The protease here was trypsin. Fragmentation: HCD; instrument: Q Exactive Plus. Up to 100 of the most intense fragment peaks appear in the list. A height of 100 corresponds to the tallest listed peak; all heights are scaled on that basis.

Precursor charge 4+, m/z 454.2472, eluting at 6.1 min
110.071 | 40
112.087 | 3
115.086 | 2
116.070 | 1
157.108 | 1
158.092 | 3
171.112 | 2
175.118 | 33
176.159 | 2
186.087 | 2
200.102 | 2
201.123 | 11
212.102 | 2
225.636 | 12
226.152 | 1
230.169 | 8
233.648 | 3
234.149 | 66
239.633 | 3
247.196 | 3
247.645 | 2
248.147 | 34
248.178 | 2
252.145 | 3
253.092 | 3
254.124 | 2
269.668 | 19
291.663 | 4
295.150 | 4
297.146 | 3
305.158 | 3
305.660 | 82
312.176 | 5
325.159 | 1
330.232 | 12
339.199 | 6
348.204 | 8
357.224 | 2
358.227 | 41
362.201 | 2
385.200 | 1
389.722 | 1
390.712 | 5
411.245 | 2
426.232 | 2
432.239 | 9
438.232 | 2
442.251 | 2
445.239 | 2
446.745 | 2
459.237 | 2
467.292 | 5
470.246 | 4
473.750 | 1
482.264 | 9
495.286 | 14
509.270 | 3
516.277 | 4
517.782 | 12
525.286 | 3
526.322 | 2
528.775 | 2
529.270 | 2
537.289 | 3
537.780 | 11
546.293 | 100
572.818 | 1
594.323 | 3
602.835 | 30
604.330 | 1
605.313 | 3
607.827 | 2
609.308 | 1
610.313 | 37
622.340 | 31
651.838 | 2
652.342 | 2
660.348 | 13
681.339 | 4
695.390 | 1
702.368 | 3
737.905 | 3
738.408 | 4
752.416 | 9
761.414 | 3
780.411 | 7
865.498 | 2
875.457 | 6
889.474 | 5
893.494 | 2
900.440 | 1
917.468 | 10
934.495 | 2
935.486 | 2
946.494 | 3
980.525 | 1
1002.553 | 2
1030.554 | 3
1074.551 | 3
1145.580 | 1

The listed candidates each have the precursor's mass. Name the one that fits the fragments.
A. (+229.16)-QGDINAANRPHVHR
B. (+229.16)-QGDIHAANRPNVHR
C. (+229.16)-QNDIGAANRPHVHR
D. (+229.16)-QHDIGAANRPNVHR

(+229.16)-QHDIGAANRPNVHR, choice D. b and y ions with a match: 5 for A, 14 for B, 5 for C and 22 for D.

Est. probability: 0.99
What each peak is: 110.071 [imm H]; 112.087 [imm R-NH3]; 157.108 [y1-H2O]; 158.092 [y1-NH3]; 171.112 [int IG]; 175.118 [y1]; 186.087 [int AN]; 200.102 [int GAA]; 212.102 [int PN]; 230.169 [whole tag]; 239.633 [b2-NH3++]; 248.147 [b2++]; 253.092 [int HD]; 295.150 [y2-NH3]; 297.146 [b3-NH3++]; 305.660 [b3++]; 312.176 [y2]; 330.232 [a1]; 358.227 [b1]; 362.201 [b4++]; 389.722 [y6++]; 390.712 [b5++]; 411.245 [y3]; 426.232 [b6++]; 438.232 [y7-NH3++]; 446.745 [y7++]; 467.292 [a2]; 473.750 [y8-NH3++]; 482.264 [y8++]; 495.286 [b2]; 509.270 [y9-NH3++]; 517.782 [y9++]; 525.286 [y4]; 537.780 [y10-NH3++]; 546.293 [y10++]; 594.323 [y11-NH3++]; 602.835 [y11++]; 605.313 [y5-NH3]; 610.313 [b3]; 622.340 [y5]; 651.838 [y12-NH3++]; 652.342 [y12-NH3++ M+1]; 660.348 [y12++]; 702.368 [b11++]; 761.414 [y6-NH3]; 780.411 [b5]; 875.457 [y7-NH3]; 946.494 [y8-NH3]; 1074.551 [y10-NH3]